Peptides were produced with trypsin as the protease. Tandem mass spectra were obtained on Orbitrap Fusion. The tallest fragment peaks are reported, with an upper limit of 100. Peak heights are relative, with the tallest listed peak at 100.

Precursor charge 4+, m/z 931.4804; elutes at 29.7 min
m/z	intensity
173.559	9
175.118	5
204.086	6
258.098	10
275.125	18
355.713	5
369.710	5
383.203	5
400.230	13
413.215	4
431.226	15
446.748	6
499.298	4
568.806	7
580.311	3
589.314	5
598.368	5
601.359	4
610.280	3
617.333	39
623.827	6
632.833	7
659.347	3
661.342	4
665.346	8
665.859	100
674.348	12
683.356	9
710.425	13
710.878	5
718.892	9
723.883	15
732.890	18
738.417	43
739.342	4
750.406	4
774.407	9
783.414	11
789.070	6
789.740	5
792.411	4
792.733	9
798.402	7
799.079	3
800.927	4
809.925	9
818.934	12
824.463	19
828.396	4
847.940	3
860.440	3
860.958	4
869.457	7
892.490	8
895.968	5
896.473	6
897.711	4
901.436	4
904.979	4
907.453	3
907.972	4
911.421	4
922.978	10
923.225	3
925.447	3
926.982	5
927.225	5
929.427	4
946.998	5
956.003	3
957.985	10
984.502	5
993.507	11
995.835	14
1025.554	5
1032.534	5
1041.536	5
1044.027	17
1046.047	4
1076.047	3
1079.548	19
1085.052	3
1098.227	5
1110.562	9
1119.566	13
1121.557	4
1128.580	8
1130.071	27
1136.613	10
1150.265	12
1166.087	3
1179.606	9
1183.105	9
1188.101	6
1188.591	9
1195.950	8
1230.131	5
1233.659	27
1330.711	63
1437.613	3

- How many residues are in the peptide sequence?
  Length: 36 residues.

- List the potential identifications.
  {"HHRPPIPGPSTSTVTATATTASSHPPPSQPEVVPQR": 0.99}

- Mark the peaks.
  y12^2 (665.86), y12 (1330.71), b6 (738.42), y11^2 (617.33), y22^2 (1130.07), y11 (1233.66), y21^2 (1079.55), y7 (824.46), b2 (275.13), b14^2 (732.89), y20^2 (1044.03), b3 (431.23), b14-H2O^2 (723.88), y30^3 (995.84), y3 (400.23), a6 (710.43), b13-H2O^2 (674.35), b16^2 (818.93), y34^3 (1150.27), y19^2 (993.51), b15^2 (783.41), y10 (1136.61), y18^2 (957.99), b24-NH3^2 (1188.59), b13^2 (683.36), b15-H2O^2 (774.41), b16-H2O^2 (809.93), y23^2 (1179.61), b23^2 (1128.58), y35^3 (1195.95), b8 (892.49), y10^2 (568.81), b12^2 (632.83), b17^2 (869.46), b24^3 (798.40), b12-H2O^2 (623.83), b18-H2O^2 iso1 (896.47), b8^2 (446.75), b24-H2O^2 (1188.10), parent-NH3^4 (927.23), y19-H2O^2 (984.50), b6^2 (369.71), y1 (175.12), b21-H2O^2 (1032.53), y5 (598.37), b21^2 (1041.54), y24^2 (1230.13), b18-H2O^2 (895.97), parent-H2O^4 (926.98), b11^2 (589.31), y33^3 (1098.23), y3-NH3 (383.20), b18^2 (904.98), y4 (499.30), b3-H2O (413.22), y22-NH3^2 (1121.56), b22^2 (1085.05), b22-H2O^2 (1076.05), y16-H2O^2 (847.94), b11-H2O^2 (580.31)

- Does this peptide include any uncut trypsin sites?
  No missed cleavages.